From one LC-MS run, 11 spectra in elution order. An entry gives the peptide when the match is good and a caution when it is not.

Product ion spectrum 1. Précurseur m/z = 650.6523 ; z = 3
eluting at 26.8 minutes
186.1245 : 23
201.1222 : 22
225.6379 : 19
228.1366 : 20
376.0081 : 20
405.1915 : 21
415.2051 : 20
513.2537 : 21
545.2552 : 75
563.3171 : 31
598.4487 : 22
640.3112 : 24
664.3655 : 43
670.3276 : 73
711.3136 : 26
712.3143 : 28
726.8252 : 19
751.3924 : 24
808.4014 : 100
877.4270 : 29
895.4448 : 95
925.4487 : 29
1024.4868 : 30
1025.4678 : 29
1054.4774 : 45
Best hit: GNSRPGTPSAESGSTSSTLR with an M+1 precursor
P(correct): 90%
PTMs: none; Protein's organism: Zalophus californianus
Ions assigned:
563.3171,y5
664.3655,y6
751.3924,y7
808.4014,y8
895.4448,y9
1024.4868,y10
640.3112,y13²⁺
415.2051,b4
670.3276,b7
925.4487,b10
1054.4774,b11
186.1245,y3-H2O²⁺
877.4270,y9-H2O

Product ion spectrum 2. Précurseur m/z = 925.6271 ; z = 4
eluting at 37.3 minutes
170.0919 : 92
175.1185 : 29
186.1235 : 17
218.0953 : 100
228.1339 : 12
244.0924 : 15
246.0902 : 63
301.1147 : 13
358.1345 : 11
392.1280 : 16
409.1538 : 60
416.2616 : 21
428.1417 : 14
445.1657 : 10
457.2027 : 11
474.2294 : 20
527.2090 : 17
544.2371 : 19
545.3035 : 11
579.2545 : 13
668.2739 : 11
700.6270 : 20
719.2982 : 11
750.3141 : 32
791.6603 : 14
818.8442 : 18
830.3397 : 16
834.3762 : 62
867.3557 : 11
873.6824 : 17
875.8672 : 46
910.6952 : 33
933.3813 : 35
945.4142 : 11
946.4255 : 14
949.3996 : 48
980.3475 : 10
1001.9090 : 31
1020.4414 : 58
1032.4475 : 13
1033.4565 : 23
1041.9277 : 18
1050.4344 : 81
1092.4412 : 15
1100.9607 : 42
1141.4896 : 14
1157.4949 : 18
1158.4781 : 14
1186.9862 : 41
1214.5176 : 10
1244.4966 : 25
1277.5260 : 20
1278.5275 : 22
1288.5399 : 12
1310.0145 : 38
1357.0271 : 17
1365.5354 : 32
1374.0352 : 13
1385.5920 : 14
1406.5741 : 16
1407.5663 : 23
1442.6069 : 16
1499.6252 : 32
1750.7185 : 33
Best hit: NMYSGGENVQMN(deam)GDTPHDGGHGGGGGGHADC(cam)EELQR with an M+1 precursor
P(correct): 90%
PTMs: deamidation on N12 and carbamidomethylation on C31; Protein's organism: Zalophus californianus
Ions assigned:
175.1185,y1
416.2616,y3
545.3035,y4
834.3762,y6
949.3996,y7
1020.4414,y8
1157.4949,y9
579.2545,y9²⁺
1214.5176,y10
1385.5920,y13
1442.6069,y14
1499.6252,y15
750.3141,y15²⁺
818.8442,y16²⁺
1750.7185,y18
875.8672,y18²⁺
933.3813,y19²⁺
1001.9090,y20²⁺
668.2739,y20³⁺
1050.4344,y21²⁺
700.6270,y21³⁺
1100.9607,y22²⁺
1158.4781,y23²⁺
1186.9862,y24²⁺
791.6603,y24³⁺
1244.4966,y25²⁺
1310.0145,y26²⁺
873.6824,y26³⁺
1374.0352,y27²⁺
246.0902,b2
409.1538,b3
867.3557,y18-NH3²⁺
1041.9277,y21-NH3²⁺
1092.4412,y22-NH3²⁺
392.1280,b3-NH3
218.0953,a2
228.1339,int VQ
244.0924,int EN
301.1147,int GEN
358.1345,int GGEN

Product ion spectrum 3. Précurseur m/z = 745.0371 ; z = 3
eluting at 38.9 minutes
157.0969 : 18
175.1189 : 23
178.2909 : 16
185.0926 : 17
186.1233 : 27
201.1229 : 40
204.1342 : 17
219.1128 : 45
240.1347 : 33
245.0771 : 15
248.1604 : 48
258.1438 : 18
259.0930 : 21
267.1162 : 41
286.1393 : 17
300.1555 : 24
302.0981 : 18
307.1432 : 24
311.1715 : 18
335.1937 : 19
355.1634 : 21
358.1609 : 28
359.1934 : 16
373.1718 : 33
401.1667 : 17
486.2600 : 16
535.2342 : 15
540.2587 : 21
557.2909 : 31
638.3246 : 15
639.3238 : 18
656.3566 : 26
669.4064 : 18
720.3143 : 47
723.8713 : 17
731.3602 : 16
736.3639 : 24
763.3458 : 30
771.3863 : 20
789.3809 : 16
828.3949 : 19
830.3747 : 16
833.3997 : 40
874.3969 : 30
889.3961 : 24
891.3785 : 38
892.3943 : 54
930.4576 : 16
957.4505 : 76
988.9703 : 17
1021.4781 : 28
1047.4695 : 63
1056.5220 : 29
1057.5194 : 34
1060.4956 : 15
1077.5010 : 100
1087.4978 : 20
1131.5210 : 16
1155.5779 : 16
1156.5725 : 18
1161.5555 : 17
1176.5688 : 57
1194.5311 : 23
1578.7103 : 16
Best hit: KEDIAVN(deam)GEVVGKEEEQETK with an M+1 precursor
P(correct): 90%
PTMs: deamidation on N7; Protein's organism: Zalophus californianus
Ions assigned:
248.1604,y2
763.3458,y6
892.3943,y7
1077.5010,y9
1176.5688,y10
638.3246,y11²⁺
731.3602,y13²⁺
930.4576,y17²⁺
258.1438,b2
373.1718,b3
486.2600,b4
557.2909,b5
656.3566,b6
771.3863,b7
828.3949,b8
957.4505,b9
1056.5220,b10
1155.5779,b11
359.1934,y3-H2O
240.1347,b2-H2O
355.1634,b3-H2O
540.2587,b5-NH3
639.3238,b6-NH3
157.0969,int VG
186.1233,int GK
245.0771,int ED
259.0930,int EE
286.1393,int AVN(deam)
300.1555,int DIA
302.0981,int N(deam)GE
358.1609,int EDI
401.1667,int VN(deam)GE
1057.5194,b10 M+1
1156.5725,b11 M+1

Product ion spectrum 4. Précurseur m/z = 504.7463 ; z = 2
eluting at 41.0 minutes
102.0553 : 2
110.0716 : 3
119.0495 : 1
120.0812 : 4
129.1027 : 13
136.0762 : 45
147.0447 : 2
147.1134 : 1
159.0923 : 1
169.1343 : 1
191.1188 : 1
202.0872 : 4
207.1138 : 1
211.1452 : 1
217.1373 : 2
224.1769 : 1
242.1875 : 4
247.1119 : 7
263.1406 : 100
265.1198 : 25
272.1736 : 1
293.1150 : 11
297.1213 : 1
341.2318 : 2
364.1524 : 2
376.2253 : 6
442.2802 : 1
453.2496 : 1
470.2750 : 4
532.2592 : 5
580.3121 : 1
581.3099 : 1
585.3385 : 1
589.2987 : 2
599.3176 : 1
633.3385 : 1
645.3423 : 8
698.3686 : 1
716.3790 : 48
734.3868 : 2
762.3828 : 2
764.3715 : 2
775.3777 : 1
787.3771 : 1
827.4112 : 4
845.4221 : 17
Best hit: YEALREPM
P(correct): 99%
PTMs: none; Protein's organism: Zalophus californianus
Ions assigned:
247.1119,y2
532.2592,y4
645.3423,y5
716.3790,y6
845.4221,y7
293.1150,b2
364.1524,b3
633.3385,b5
762.3828,b6
698.3686,y6-H2O
827.4112,y7-H2O
265.1198,a2
734.3868,a6
341.2318,int ALR
470.2750,int EALR
102.0553,immonium E
136.0762,immonium Y

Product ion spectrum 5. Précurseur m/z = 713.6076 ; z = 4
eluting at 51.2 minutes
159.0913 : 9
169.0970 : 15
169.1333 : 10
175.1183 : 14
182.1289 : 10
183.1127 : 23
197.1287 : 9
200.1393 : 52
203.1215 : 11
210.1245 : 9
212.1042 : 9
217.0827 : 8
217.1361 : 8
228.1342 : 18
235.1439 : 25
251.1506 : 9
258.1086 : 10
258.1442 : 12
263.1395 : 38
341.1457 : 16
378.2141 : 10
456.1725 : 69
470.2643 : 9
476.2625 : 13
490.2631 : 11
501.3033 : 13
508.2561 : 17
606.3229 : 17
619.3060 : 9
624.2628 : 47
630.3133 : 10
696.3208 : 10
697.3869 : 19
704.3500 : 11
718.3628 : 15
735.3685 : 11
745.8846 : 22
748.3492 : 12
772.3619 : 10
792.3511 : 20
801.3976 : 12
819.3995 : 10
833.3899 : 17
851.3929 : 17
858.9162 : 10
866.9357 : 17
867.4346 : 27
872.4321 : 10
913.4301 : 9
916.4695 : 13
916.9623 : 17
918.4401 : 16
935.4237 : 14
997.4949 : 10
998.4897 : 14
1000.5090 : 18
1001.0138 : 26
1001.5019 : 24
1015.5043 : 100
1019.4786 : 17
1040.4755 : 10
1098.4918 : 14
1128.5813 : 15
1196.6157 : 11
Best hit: QVPAPGGEDPAVNQGPAHLPGLEESQQK with an M+1 precursor
P(correct): 85%
PTMs: none; Protein's organism: Zalophus californianus
Ions assigned:
490.2631,y4
619.3060,y5
748.3492,y6
1015.5043,y9
508.2561,y9²⁺
1128.5813,y10
745.8846,y14²⁺
866.9357,y16²⁺
916.4695,y17²⁺
1000.5090,y19²⁺
228.1342,b2
851.3929,b9
1019.4786,b11
258.1442,y2-NH3
997.4949,y9-H2O
998.4897,y9-NH3
801.3976,y15-NH3²⁺
210.1245,b2-H2O
378.2141,b4-H2O
200.1393,a2
169.0970,int PA
169.1333,int VP-CO
197.1287,int VP
212.1042,int PGG
217.0827,int ES
251.1506,int HL
341.1457,int PGGE
456.1725,int PGGED
867.4346,y16²⁺ M+1
1001.0138,y19²⁺ M+1

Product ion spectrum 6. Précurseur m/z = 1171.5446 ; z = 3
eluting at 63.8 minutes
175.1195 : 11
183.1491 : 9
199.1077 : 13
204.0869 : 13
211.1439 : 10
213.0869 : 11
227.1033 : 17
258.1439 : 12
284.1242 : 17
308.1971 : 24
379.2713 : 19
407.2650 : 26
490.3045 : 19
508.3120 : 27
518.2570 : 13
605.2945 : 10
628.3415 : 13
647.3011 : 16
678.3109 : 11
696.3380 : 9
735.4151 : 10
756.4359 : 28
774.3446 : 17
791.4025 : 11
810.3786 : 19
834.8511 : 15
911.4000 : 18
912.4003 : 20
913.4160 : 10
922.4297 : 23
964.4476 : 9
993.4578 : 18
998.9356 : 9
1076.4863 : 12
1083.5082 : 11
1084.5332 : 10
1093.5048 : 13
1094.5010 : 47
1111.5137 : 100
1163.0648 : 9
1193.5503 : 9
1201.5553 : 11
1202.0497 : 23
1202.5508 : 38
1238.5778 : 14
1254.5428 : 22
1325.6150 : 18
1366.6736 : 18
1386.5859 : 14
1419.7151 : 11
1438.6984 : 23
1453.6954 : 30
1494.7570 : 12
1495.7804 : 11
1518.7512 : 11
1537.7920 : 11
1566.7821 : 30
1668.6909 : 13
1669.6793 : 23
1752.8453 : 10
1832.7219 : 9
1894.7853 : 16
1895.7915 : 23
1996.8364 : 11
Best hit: LSHKDDNPGFPPLVTPEPDAMC(cam)TAFQENEQK
P(correct): 90%
PTMs: carbamidomethylation on C22; Protein's organism: Zalophus californianus
Ions assigned:
518.2570,y4
647.3011,y5
922.4297,y7
993.4578,y8
1094.5010,y9
1254.5428,y10
1668.6909,y14
834.8511,y14²⁺
1894.7853,y16
1201.5553,y21²⁺
696.3380,b6
810.3786,b7
964.4476,b9
1111.5137,b10
258.1439,y2-NH3
1076.4863,y9-H2O
678.3109,b6-H2O
1093.5048,b10-H2O
284.1242,int PDA
308.1971,int PPL
407.2650,int PPLV
508.3120,int PPLVT
1202.0497,y21²⁺ M+1
1202.5508,y21²⁺ M+2
1895.7915,y16 M+1

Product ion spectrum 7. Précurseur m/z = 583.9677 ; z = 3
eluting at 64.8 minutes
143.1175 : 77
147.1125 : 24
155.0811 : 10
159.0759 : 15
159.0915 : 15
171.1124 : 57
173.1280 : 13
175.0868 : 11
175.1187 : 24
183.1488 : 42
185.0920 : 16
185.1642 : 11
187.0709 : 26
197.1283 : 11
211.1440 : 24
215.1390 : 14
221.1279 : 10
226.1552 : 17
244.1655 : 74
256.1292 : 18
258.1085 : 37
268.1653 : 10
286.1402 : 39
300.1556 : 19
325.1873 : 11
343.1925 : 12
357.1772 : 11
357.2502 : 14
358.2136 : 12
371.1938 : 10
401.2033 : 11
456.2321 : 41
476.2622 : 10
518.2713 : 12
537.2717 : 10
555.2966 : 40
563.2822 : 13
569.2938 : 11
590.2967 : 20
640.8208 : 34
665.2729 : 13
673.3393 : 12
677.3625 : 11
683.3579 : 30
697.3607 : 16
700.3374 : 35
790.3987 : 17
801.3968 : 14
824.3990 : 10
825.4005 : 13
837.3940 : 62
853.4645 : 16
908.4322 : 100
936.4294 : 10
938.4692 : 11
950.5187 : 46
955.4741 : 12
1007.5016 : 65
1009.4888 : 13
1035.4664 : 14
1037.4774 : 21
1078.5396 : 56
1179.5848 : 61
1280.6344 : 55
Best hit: VADALTTAVAHMDD(-h2o)LPK
P(correct): 45%
Other contenders: VADALTTAVAHMD(-h2o)DLPK - 45%
Localization is not certain.
Protein's organism: Zalophus californianus
Ions assigned, taking the likeliest candidate:
147.1125,y1
244.1655,y2
357.2502,y3
569.2938,y5
700.3374,y6
837.3940,y7
908.4322,y8
1007.5016,y9
1078.5396,y10
1179.5848,y11
590.2967,y11²⁺
1280.6344,y12
640.8208,y12²⁺
697.3607,y13²⁺
790.3987,y15²⁺
171.1124,b2
286.1402,b3
357.1772,b4
226.1552,y2-H2O
143.1175,a2
159.0759,int AD-CO
183.1488,int LP-CO
187.0709,int AD
197.1283,int LT-H2O
211.1440,int LP
215.1390,int LT
258.1085,int ADA
300.1556,int DAL
371.1938,int ADAL
401.2033,int DALT

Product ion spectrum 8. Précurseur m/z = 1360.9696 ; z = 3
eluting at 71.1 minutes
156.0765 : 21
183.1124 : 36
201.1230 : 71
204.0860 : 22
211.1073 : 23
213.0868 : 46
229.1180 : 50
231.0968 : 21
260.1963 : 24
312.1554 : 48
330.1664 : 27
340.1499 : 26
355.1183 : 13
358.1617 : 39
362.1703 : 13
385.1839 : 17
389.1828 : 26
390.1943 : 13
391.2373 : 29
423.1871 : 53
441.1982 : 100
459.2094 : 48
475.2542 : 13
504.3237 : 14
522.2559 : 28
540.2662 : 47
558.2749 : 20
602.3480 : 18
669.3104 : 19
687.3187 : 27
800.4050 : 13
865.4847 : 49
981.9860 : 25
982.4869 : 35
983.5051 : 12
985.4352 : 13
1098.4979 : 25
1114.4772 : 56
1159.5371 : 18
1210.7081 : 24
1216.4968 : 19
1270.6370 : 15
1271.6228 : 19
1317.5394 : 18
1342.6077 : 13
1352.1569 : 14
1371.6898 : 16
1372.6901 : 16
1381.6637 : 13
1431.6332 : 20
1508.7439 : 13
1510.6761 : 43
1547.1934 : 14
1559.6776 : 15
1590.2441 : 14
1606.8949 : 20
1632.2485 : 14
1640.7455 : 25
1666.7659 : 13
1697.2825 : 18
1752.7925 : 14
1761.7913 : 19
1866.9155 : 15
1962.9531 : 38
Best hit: EVETVELTSTN(deam)MEWLHGC(cam)PPPYHTFEEPTYIMLK with an M+1 precursor
P(correct): 90%
PTMs: deamidation on N11 and carbamidomethylation on C18; Protein's organism: Zalophus californianus
Ions assigned:
260.1963,y2
391.2373,y3
504.3237,y4
865.4847,y7
1270.6370,y10
1371.6898,y11
1508.7439,y12
1962.9531,y16
981.9860,y16²⁺
1640.7455,y27²⁺
1697.2825,y28²⁺
1761.7913,y29²⁺
229.1180,b2
358.1617,b3
459.2094,b4
558.2749,b5
687.3187,b6
800.4050,b7
1632.2485,y27-NH3²⁺
1752.7925,y29-H2O²⁺
211.1073,b2-H2O
340.1499,b3-H2O
441.1982,b4-H2O
540.2662,b5-H2O
669.3104,b6-H2O
201.1230,a2
330.1664,a3
213.0868,int ET-H2O
231.0968,int ET
355.1183,int HGC(cam)
362.1703,int PTY
475.2542,int PTYI
982.4869,y16²⁺ M+1
1372.6901,y11 M+1

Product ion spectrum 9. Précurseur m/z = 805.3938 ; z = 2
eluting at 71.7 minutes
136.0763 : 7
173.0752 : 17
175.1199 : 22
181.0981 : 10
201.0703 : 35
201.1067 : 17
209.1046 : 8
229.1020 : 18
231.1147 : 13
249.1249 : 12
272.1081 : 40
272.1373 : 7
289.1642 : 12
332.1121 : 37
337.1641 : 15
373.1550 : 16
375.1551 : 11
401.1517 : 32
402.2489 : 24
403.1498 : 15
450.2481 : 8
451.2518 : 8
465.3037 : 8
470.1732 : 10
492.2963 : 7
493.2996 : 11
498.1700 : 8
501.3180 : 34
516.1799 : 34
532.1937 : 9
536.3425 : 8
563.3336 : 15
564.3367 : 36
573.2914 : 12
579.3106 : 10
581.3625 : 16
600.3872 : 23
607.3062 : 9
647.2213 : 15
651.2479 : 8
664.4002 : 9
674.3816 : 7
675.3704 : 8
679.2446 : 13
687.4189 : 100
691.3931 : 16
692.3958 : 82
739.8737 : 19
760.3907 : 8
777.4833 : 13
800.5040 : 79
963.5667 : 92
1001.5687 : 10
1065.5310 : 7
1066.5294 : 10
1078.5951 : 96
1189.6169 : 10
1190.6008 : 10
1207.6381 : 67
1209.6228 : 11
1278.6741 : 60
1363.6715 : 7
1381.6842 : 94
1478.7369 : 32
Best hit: MPCAEDYLSVVLNR
P(correct): 99%
PTMs: none; Protein's organism: Zalophus californianus
Ions assigned:
175.1199,y1
289.1642,y2
402.2489,y3
501.3180,y4
600.3872,y5
687.4189,y6
800.5040,y7
963.5667,y8
1078.5951,y9
1207.6381,y10
1278.6741,y11
1381.6842,y12
1478.7369,y13
739.8737,y13²⁺
229.1020,b2
332.1121,b3
403.1498,b4
532.1937,b5
647.2213,b6
272.1373,y2-NH3
1363.6715,y12-H2O
201.1067,a2
375.1551,a4
173.0752,int PC-CO
201.0703,int PC
272.1081,int PCA
401.1517,int PCAE
516.1799,int PCAED
679.2446,int PCAEDY
136.0763,immonium Y

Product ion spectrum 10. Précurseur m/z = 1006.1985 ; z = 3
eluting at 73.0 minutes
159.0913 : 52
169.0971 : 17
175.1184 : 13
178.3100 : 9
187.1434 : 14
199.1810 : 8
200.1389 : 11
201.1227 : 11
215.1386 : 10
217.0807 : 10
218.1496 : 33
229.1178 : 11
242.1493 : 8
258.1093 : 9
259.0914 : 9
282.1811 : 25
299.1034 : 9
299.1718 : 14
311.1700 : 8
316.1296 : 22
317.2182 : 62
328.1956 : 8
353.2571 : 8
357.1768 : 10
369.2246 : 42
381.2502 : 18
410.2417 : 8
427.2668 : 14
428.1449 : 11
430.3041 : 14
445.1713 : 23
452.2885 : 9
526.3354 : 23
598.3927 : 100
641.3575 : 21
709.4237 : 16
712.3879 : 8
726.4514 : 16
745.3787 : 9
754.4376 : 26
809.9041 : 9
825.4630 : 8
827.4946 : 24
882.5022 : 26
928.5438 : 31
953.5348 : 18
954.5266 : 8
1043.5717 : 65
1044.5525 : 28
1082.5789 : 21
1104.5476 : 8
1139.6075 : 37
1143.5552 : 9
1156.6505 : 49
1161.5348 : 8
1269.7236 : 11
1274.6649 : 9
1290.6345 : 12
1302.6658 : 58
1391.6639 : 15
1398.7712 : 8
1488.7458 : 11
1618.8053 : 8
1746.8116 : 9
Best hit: KAQVVDLQAEGYWEELLDTTQPAIVAK with an M+1 precursor
P(correct): 99%
PTMs: none; Protein's organism: Zalophus californianus
Ions assigned:
218.1496,y2
317.2182,y3
430.3041,y4
598.3927,y6
726.4514,y7
827.4946,y8
928.5438,y9
1043.5717,y10
1156.6505,y11
1269.7236,y12
1398.7712,y13
200.1389,b2
328.1956,b3
427.2668,b4
526.3354,b5
641.3575,b6
754.4376,b7
882.5022,b8
953.5348,b9
1082.5789,b10
1139.6075,b11
1302.6658,b12
1488.7458,b13
1746.8116,b15
201.1227,y2-NH3
709.4237,y7-NH3
311.1700,b3-NH3
410.2417,b4-NH3
1274.6649,a12
169.0971,int PA
217.0807,int DT
229.1178,int DL
242.1493,int LQ
258.1093,int AEG
259.0914,int EE
282.1811,int PAI
299.1718,int AQV
316.1296,int WE
357.1768,int DLQ
381.2502,int PAIV
445.1713,int WEE
452.2885,int PAIVA
159.0913,immonium W

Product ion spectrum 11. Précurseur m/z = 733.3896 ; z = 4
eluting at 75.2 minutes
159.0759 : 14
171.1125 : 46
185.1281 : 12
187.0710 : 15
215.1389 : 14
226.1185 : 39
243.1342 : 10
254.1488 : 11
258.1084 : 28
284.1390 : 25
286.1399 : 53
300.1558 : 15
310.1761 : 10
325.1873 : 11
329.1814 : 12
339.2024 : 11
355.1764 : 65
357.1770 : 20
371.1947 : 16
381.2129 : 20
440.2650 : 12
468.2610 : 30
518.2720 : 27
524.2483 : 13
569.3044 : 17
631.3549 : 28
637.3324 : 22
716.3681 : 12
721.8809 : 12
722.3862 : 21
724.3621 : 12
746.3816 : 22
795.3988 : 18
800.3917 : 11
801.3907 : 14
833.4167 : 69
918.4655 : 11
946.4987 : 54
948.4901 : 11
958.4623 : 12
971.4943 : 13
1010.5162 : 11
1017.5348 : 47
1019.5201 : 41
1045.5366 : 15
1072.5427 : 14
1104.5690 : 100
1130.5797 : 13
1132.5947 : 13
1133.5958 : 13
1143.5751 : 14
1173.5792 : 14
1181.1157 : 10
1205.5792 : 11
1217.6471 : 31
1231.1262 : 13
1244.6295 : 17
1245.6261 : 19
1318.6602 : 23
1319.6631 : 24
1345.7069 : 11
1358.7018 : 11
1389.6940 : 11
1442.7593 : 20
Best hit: VADALTTAVAHIDD(-h2o)LPGALSALSDLHAYK
P(correct): 35%
Other contenders: VADALTTAVAHID(-h2o)DLPGALSALSDLHAYK - 35%; VADALT(-h2o)TAVAHIDDLPGALSALSDLHAYK - 5%; VADALTT(-h2o)AVAHIDDLPGALSALSDLHAYK - 5%
Localization is not certain.
Protein's organism: Zalophus californianus
Ions assigned, taking the likeliest candidate:
310.1761,y2
381.2129,y3
518.2720,y4
631.3549,y5
746.3816,y6
833.4167,y7
946.4987,y8
1017.5348,y9
1104.5690,y10
1217.6471,y11
1345.7069,y13
1442.7593,y14
721.8809,y14²⁺
1231.1262,y24²⁺
171.1125,b2
286.1399,b3
357.1770,b4
948.4901,b20-H2O²⁺
329.1814,a4
159.0759,int SA
185.1281,int AL
187.0710,int AD
215.1389,int LT
226.1185,int PGA
258.1084,int ADA
300.1558,int DAL
339.2024,int LPGA
371.1947,int ADAL
722.3862,y14²⁺ M+1

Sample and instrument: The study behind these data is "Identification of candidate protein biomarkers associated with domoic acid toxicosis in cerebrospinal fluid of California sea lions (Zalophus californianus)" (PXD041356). The sample was obtained from Zalophus californianus. Post-mortem CSF (100 µg protein) lysed in SDS/TEAB, reduced with DTT, alkylated with chloroacetamide, S-Trap trypsin digestion, C18 cleanup; nano-LC C18 65 min gradient on Orbitrap Fusion Lumos, positive mode, DDA with HCD. Recorded for this sample: material: cerebrospinal fluid; setting: stranded animals in rehabilitation, collected post-mortem. The proteins underwent trypsin digestion. The instrument was Orbitrap Fusion Lumos.